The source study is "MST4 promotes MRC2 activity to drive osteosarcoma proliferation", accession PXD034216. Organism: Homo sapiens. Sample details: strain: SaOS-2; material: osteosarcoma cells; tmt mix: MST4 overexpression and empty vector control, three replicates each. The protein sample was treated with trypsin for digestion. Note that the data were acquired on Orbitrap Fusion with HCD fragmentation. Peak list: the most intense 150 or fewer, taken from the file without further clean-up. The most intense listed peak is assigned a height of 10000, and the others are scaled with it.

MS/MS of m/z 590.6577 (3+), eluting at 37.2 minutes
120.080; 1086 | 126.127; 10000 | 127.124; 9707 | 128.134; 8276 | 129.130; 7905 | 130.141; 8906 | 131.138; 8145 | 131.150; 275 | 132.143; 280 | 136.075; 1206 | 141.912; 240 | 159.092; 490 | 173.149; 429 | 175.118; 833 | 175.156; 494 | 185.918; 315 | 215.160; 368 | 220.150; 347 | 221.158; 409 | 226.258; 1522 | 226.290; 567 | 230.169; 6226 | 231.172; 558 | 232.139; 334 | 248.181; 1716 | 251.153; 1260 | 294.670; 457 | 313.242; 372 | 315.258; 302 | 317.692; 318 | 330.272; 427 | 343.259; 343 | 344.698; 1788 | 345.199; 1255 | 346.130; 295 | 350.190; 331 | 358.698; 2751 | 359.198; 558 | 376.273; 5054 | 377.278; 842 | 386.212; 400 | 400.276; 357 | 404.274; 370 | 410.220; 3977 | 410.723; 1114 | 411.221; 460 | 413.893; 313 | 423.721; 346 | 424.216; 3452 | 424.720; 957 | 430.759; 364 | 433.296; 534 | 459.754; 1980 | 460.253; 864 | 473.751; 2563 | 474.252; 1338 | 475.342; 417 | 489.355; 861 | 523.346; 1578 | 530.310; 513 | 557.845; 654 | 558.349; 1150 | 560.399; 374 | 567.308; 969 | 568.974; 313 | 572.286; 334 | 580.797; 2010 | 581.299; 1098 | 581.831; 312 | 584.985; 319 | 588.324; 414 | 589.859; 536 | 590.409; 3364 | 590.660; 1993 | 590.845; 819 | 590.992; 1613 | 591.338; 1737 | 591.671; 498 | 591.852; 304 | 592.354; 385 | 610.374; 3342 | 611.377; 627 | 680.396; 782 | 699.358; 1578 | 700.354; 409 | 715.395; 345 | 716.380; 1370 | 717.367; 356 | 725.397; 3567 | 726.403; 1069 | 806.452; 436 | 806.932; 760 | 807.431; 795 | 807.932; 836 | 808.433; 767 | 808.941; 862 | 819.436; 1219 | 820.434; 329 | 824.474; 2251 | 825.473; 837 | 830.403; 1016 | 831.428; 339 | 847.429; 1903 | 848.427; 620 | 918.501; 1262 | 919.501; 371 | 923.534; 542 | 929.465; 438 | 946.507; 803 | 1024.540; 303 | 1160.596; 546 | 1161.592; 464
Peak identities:
376.27  y1
523.35  y2
610.37  y3
725.40  y4
824.47  y5
923.53  y6
251.15  b2(2+)
588.32  b3
294.67  b3(2+)
716.38  b4
358.70  b4(2+)
847.43  b5
424.22  b5(2+)
946.51  b6
473.75  b6(2+)
1160.60  b8
580.80  b8(2+)
592.35  y3-18
806.45  y5-18
699.36  b4-17
350.19  b4-17(2+)
830.40  b5-17
929.47  b6-17
572.29  b8-17(2+)
819.44  a5
918.50  a6
584.99  precursor-17(3+)
590.66  precursor(3+)
120.08  immonium F
230.17  whole tag
126.13  reporter
127.12  reporter
128.13  reporter
129.13  reporter
130.14  reporter
131.14  reporter
131.15  reporter
132.14  reporter isotope
231.17  whole tag isotope
359.20  b4(2+) isotope
377.28  y1 isotope
424.72  b5(2+) isotope
474.25  b6(2+) isotope
581.30  b8(2+) isotope
590.99  precursor(3+) isotope
611.38  y3 isotope
726.40  y4 isotope
820.43  a5 isotope
825.47  y5 isotope
848.43  b5 isotope
919.50  a6 isotope
1161.59  b8 isotope
Candidate: [TMT6plex]-RDSQMVVDSFK[TMT6plex]
How sure: 99%
Modifications: a TMT 6/10/11-plex tag on the N-terminus and a TMT 6/10/11-plex tag on K11 | Chemical formula: C71[13C]8H130N18[15N]2O23S | Calculated monoisotopic mass: 1768.9547 Da | Mass error: -2.0 ppm | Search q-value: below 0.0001